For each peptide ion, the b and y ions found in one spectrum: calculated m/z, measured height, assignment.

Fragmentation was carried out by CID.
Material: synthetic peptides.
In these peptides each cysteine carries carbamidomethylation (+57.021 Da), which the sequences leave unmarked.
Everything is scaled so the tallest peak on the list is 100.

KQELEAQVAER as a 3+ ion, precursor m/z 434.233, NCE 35
129.084 / 4 b2++
152.584 / 1 y2++
175.119 / 3 y1
188.103 / 1 y3++
193.605 / 1 b3++
237.637 / 14 y4++
250.147 / 1 b4++
257.161 / 1 b2
304.162 / 14 y2
375.199 / 100 y3
386.203 / 4 b3
401.706 / 4 y7++
458.248 / 3 y8++
463.751 / 72 b8++
474.267 / 73 y4
499.269 / 24 b9++
499.287 / 24 b4
522.770 / 1 y9++
563.791 / 4 b10++
586.799 / 3 y10++
602.326 / 12 y5
628.330 / 33 b5
673.363 / 5 y6
699.367 / 17 b6
802.405 / 1 y7
827.426 / 21 b7
915.489 / 1 y8
926.494 / 1 b8
997.531 / 1 b9

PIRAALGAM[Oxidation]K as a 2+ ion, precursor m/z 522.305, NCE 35
147.113 / 1 y1
211.144 / 5 b2
268.149 / 1 y5++
294.148 / 27 y2
311.705 / 1 b6++
339.186 / 4 y7++
340.216 / 4 b7++
365.185 / 8 y3
367.245 / 21 b3
375.735 / 17 b8++
417.237 / 19 y8++
422.207 / 27 y4
438.282 / 6 b4
449.252 / 28 b9++
473.779 / 7 y9++
509.319 / 27 b5
535.291 / 12 y5
606.328 / 4 y6
622.404 / 46 b6
677.365 / 16 y7
679.425 / 23 b7
750.462 / 100 b8
833.466 / 38 y8
897.497 / 67 b9
946.550 / 1 y9

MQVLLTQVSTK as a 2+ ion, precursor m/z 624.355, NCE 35
248.160 / 14 y2
260.106 / 49 b2
332.187 / 3 y6++
335.193 / 27 y3
359.175 / 54 b3
434.261 / 22 y4
445.271 / 11 y8++
472.259 / 23 b4
558.835 / 26 y10++
562.320 / 41 y5
585.343 / 39 b5
663.367 / 62 y6
686.391 / 24 b6
776.451 / 60 y7
814.449 / 16 b7
889.535 / 91 y8
913.518 / 21 b8
988.604 / 100 y9
1000.550 / 31 b9
1101.597 / 13 b10
1116.662 / 2 y10

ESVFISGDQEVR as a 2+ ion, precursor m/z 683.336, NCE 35
217.082 / 1 b2
274.187 / 3 y2
316.150 / 5 b3
403.230 / 4 y3
452.230 / 1 y8++
463.219 / 8 b4
525.764 / 7 y9++
531.289 / 10 y4
575.299 / 5 y10++
576.303 / 15 b5
646.315 / 6 y5
663.335 / 5 b6
703.337 / 35 y6
720.356 / 2 b7
790.369 / 100 y7
835.383 / 3 b8
903.453 / 31 y8
963.442 / 1 b9
1050.521 / 21 y9
1092.484 / 3 b10
1149.590 / 2 y10
1191.553 / 5 b11

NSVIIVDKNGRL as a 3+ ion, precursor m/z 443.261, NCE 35
132.102 / 1 y1
202.082 / 10 b2
230.137 / 1 y4++
288.203 / 1 y2
294.185 / 3 y5++
301.151 / 13 b3
345.224 / 1 y3
351.698 / 2 y6++
401.233 / 8 y7++
414.235 / 3 b4
435.258 / 12 b8++
457.775 / 21 y8++
459.267 / 6 y4
492.280 / 1 b9++
514.317 / 58 y9++
520.790 / 1 b10++
527.319 / 1 b5
563.851 / 100 y10++
587.362 / 1 y5
598.841 / 4 b11++
607.367 / 19 y11++
626.387 / 1 b6
702.389 / 1 y6
741.414 / 1 b7
801.458 / 1 y7
869.509 / 1 b8

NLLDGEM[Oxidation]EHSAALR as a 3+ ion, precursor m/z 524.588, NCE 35
175.119 / 2 y1
180.124 / 1 y3++
228.134 / 14 b2
259.158 / 1 y5++
288.203 / 2 y2
341.218 / 16 b3
359.240 / 1 y3
392.209 / 1 y7++
430.277 / 1 y4
456.245 / 5 b4
465.727 / 3 y8++
513.267 / 12 b5
517.309 / 1 y5
530.248 / 1 y9++
558.759 / 21 y10++
607.261 / 4 b11++
616.272 / 53 y11++
642.309 / 1 b6
642.780 / 1 b12++
672.814 / 100 y12++
699.322 / 1 b13++
783.411 / 1 y7
789.345 / 1 b7
918.387 / 1 b8
930.446 / 1 y8
1213.515 / 1 b11

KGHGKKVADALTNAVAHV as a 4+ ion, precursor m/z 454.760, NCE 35
162.095 / 1 b3++
170.105 / 1 b5+++
186.124 / 2 b2
213.129 / 4 y4++
248.648 / 5 y5++
255.145 / 4 y2
305.669 / 16 y6++
307.847 / 3 b9+++
318.701 / 3 b6++
323.183 / 1 b3
326.182 / 55 y3
331.526 / 1 b10+++
356.193 / 29 y7++
369.221 / 54 b11+++
380.204 / 1 b4
402.903 / 100 b12+++
425.251 / 77 y4
440.918 / 23 b13+++
461.267 / 3 b9++
464.597 / 96 b14+++
496.288 / 31 y5
497.619 / 21 b15+++
508.299 / 2 b5
521.298 / 2 b16+++
541.285 / 9 y11++
544.306 / 3 y16+++
553.327 / 32 b11++
563.313 / 2 y17+++
566.985 / 8 b17+++
590.820 / 1 y12++
603.851 / 33 b12++
610.331 / 32 y6
636.394 / 1 b6
660.873 / 42 b13++
696.391 / 24 b14++
711.378 / 8 y7
735.462 / 1 b7
745.926 / 1 b15++
781.444 / 1 b16++
806.500 / 1 b8
824.462 / 1 y8
921.526 / 1 b9
992.564 / 1 b10
1105.648 / 1 b11

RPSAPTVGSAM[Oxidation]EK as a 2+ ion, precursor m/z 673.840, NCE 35
254.161 / 28 b2
276.155 / 23 y2
305.669 / 1 b6++
341.193 / 10 b3
369.179 / 2 y7++
383.714 / 1 b8++
412.230 / 41 b4
423.191 / 25 y3
427.230 / 8 b9++
462.749 / 10 b10++
494.228 / 18 y4
503.747 / 1 y10++
509.283 / 7 b5
536.266 / 16 b11++
547.263 / 3 y11++
581.260 / 18 y5
595.790 / 9 y12++
600.788 / 12 b12++
610.331 / 42 b6
638.281 / 67 y6
709.399 / 100 b7
737.350 / 18 y7
766.421 / 33 b8
838.398 / 5 y8
853.453 / 54 b9
924.490 / 95 b10
935.450 / 40 y9
1006.487 / 10 y10
1071.525 / 67 b11
1093.519 / 30 y11
1190.572 / 53 y12
1200.568 / 76 b12

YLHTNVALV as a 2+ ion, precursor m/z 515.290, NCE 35
231.170 / 32 y2
258.134 / 1 b4++
277.155 / 1 b2
302.207 / 5 y3
315.156 / 1 b5++
400.208 / 11 b7++
401.276 / 3 y4
414.214 / 3 b3
433.758 / 6 y8++
456.751 / 100 b8++
515.261 / 1 b4
515.319 / 1 y5
616.366 / 1 y6
629.304 / 2 b5
728.373 / 14 b6
753.425 / 1 y7
799.410 / 68 b7
912.494 / 34 b8

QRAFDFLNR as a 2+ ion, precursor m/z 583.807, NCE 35
175.119 / 4 y1
252.140 / 1 b4++
275.161 / 1 y4++
285.167 / 2 b2
289.162 / 2 y2
332.674 / 1 y5++
356.204 / 2 b3
383.188 / 1 b6++
402.246 / 3 y3
406.208 / 1 y6++
439.730 / 1 b7++
441.727 / 2 y7++
496.751 / 2 b8++
503.272 / 5 b4
549.314 / 100 y4
618.299 / 81 b5
664.341 / 6 y5
765.368 / 5 b6
811.410 / 5 y6
878.452 / 5 b7
882.447 / 15 y7
992.495 / 8 b8
1038.548 / 4 y8

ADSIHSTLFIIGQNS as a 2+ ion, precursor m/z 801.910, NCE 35
274.103 / 1 b3
348.151 / 2 y3
387.187 / 9 b4
405.173 / 21 y4
413.209 / 4 b8++
518.257 / 39 y5
524.246 / 3 b5
543.285 / 3 b10++
599.827 / 5 b11++
611.278 / 1 b6
628.338 / 2 b12++
631.341 / 22 y6
665.362 / 1 y12++
712.326 / 4 b7
749.388 / 17 b14++
766.391 / 1 y14++
778.409 / 18 y7
825.410 / 18 b8
891.493 / 3 y8
972.479 / 36 b9
992.541 / 1 y9
1079.573 / 2 y10
1085.563 / 85 b10
1198.647 / 100 b11
1216.632 / 2 y11
1255.668 / 7 b12
1329.716 / 1 y12
1383.727 / 12 b13
1416.748 / 1 y13

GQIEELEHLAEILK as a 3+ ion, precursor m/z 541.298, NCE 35
186.087 / 17 b2
187.144 / 2 y3++
251.665 / 1 y4++
260.197 / 1 y2
287.184 / 1 y5++
299.171 / 8 b3
343.726 / 1 y6++
373.281 / 2 y3
412.255 / 2 y7++
428.214 / 3 b4
468.725 / 1 b8++
476.777 / 5 y8++
502.324 / 3 y4
525.267 / 1 b9++
533.319 / 8 y9++
557.257 / 1 b5
560.785 / 1 b10++
573.361 / 2 y5
597.840 / 9 y10++
625.307 / 1 b11++
662.361 / 100 y11++
670.341 / 1 b6
681.849 / 1 b12++
686.445 / 2 y6
718.903 / 100 y12++
738.391 / 1 b13++
799.383 / 1 b7
823.504 / 1 y7
936.442 / 1 b8
952.546 / 1 y8
1049.526 / 1 b9
1065.630 / 1 y9
1120.563 / 1 b10
1194.673 / 1 y10
1249.606 / 1 b11
1362.690 / 1 b12

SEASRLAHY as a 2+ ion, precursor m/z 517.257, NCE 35
182.081 / 3 y1
217.082 / 10 b2
252.134 / 1 y4++
266.130 / 1 b5++
288.119 / 2 b3
319.140 / 26 y2
322.672 / 1 b6++
330.185 / 1 y5++
358.190 / 1 b7++
373.701 / 2 y6++
375.151 / 1 b4
390.177 / 5 y3
409.219 / 31 y7++
426.720 / 100 b8++
473.741 / 5 y8++
503.261 / 4 y4
531.252 / 6 b5
644.336 / 8 b6
659.362 / 2 y5
715.373 / 66 b7
746.394 / 7 y6
817.432 / 20 y7
852.432 / 9 b8
946.474 / 1 y8

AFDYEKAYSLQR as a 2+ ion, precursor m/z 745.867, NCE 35
219.113 / 2 b2
303.178 / 4 y2
334.140 / 17 b3
369.201 / 1 y6++
416.262 / 6 y3
433.248 / 6 y7++
494.724 / 1 b8++
497.203 / 4 b4
503.294 / 31 y4
538.240 / 1 b9++
579.301 / 37 y9++
626.246 / 13 b5
636.815 / 36 y10++
658.812 / 1 b11++
666.357 / 61 y5
710.349 / 11 y11++
737.394 / 100 y6
754.341 / 2 b6
825.378 / 22 b7
865.489 / 60 y7
988.441 / 13 b8
994.532 / 33 y8
1075.473 / 2 b9
1157.595 / 8 y9
1188.557 / 3 b10
1272.622 / 7 y10
1316.616 / 3 b11